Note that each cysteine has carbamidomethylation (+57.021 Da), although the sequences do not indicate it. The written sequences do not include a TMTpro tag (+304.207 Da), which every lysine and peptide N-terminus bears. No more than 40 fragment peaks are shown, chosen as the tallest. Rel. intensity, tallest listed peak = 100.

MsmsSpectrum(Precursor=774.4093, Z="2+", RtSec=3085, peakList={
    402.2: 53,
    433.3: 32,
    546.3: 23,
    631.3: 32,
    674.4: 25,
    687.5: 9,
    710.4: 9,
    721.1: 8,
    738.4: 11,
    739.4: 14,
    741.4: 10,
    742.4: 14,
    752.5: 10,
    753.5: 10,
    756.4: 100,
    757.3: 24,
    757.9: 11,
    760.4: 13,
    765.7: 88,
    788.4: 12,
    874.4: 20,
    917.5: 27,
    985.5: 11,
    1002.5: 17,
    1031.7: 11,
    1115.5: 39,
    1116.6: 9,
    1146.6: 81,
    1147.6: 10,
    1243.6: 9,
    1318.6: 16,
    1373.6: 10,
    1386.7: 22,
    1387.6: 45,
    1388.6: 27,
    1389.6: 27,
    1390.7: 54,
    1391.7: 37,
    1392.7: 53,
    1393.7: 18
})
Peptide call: QLQNENDNLR
Reliability: very strong, 99%
Calculated monoisotopic mass: 1546.8024 Da; Matched intensity: 51%; Cleavages seen: 8 of 9; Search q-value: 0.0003; Source protein: Centrosomal protein of 85 kDa-like (CEP85L, Q5SZL2); Species: Homo sapiens; Precursor neutral mass: 1546.804 Da; Order taken from the database: N8-L9
Assignments: {"y3": 402.2, "y5": 631.3, "y6": 760.4, "y7": 874.4, "y8": 1002.5, "y9": 1115.5, "b1": 433.3, "b2": 546.3, "b3": 674.4, "b4": 788.4, "b5": 917.5, "b6": 1031.7, "b7": 1146.6, "b9": 1373.6, "y6-H2O": 742.4, "y8-NH3": 985.5, "b8-NH3": 1243.6, "parent-H2O 2+": 765.7, "y9 M+1": 1116.6, "b7 M+1": 1147.6}

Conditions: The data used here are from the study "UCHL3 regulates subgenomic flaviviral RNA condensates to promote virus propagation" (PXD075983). Sample: Homo sapiens. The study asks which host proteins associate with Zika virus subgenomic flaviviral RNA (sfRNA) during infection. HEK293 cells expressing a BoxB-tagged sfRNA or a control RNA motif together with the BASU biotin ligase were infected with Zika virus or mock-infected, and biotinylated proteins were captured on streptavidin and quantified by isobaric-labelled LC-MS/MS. Experimental condition: strain: HEK293; material: streptavidin pulldown of cell lysate; extract: biotinylated proteins (BASU proximity labelling, streptavidin enrichment); mixed conditions: ZIKV sfRNA-BoxB or control RNA motif, Zika virus or mock infection. Digestion protease: trypsin. Setup: Q Exactive HF, CID. The fragment scans are low resolution (about ±0.5 m/z).